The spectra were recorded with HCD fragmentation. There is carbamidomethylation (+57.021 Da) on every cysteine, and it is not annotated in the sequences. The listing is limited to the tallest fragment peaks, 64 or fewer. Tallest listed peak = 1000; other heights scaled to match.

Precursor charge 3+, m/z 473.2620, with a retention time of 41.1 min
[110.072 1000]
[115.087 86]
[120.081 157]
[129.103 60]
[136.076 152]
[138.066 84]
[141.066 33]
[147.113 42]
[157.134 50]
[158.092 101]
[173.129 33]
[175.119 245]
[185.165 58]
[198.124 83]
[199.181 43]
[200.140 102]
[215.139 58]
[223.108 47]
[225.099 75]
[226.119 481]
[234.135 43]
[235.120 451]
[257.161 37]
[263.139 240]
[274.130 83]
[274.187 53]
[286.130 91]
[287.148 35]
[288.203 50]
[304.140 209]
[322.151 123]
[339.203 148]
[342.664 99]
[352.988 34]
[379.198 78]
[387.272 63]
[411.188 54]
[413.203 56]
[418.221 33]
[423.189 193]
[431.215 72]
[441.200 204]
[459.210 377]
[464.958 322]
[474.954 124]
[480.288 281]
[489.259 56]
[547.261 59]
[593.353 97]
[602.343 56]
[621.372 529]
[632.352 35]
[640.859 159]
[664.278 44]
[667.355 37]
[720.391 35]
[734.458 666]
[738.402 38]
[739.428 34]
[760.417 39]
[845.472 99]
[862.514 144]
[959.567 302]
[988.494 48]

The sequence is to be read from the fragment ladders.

For the precursor at m/z 473.2620 in charge state 3+, the neutral mass is 1416.764 Da.

y series read C-terminus first; origin at water plus a proton (19.018):
y1 175.119: +156.101 = R
y2 274.187: +99.068 = V
y3 387.272: +113.085 = L/I
y5 621.372: +234.100 = a mass that would fit A + Y, or F + S, or H + P
y6 734.458: +113.086 = L/I
y7 862.514: +128.056 = Q
y8 959.567: +97.053 = P
Intact peptide (MH+) less the final y ion: 458.20 = a gap that this step does not resolve

Reading the b ions from the N-terminus, with a proton (1.007) as the start:
b2 235.120: +234.113 = a mass that would fit A + Y, or F + S, or H + P
b3 322.151: +87.031 = S
b4 459.210: +137.059 = H

So far the sequence reads <gap 234.113>SHPQL<gap 234.100>LVR, with masses in place of the unread parts. Each L may be isoleucine.

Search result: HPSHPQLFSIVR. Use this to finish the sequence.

Gap 234.113 -> HP (234.112)
Gap 234.100 -> FS (234.100)
The peptide's calculated mass is 1416.763 Da.

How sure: 99%
Labelled peaks:
110.072 immonium H
120.081 immonium F
158.092 y1-NH3
175.119 y1
198.124 int. PQ-CO
225.099 int. SH
226.119 int. PQ
235.120 b2
257.161 y2-NH3
274.187 y2
304.140 b3-H2O
322.151 b3
339.203 int. PQL
342.664 b6++
387.272 y3
431.215 a4
441.200 b4-H2O
459.210 b4
480.288 y8++
547.261 int. PSHPQ
621.372 y5
632.352 y11-NH3++
640.859 y11++
734.458 y6
862.514 y7
959.567 y8